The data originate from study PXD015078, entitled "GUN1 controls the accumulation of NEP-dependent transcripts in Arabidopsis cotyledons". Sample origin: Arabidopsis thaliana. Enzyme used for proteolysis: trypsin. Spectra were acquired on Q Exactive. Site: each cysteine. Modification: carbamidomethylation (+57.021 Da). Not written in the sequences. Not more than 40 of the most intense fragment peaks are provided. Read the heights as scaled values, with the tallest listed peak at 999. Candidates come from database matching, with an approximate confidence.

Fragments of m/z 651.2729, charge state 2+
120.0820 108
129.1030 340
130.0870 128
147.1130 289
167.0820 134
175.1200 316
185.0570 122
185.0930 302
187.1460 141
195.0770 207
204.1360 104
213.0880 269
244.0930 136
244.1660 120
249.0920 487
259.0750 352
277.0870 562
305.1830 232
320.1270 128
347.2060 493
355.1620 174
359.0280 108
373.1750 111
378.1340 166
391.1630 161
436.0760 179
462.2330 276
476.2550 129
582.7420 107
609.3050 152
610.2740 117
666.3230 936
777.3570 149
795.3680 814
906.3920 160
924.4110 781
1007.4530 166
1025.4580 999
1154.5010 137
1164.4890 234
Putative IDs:
1) M[Oxidation]ETEEGFDATR, 0.99
Modifications: oxidation on M1; Explained intensity: 69%; Backbone bonds with an ion: 9 of 10; Neutral mass: 1300.531 Da; Order taken from the database: A9-T10
What each peak is: 120.0820 imm. F | 175.1200 y(1) | 213.0880 b(2)-CH4SO | 249.0920 a(2) | 259.0750 b(2)-H2O | 277.0870 b(2) | 320.1270 int. GFD | 347.2060 y(3) | 378.1340 b(3) | 391.1630 int. GFDA | 462.2330 y(4) | 609.3050 y(5) | 666.3230 y(6) | 777.3570 y(7)-H2O | 795.3680 y(7) | 906.3920 y(8)-H2O | 924.4110 y(8) | 1007.4530 y(9)-H2O | 1025.4580 y(9) | 1154.5010 y(10)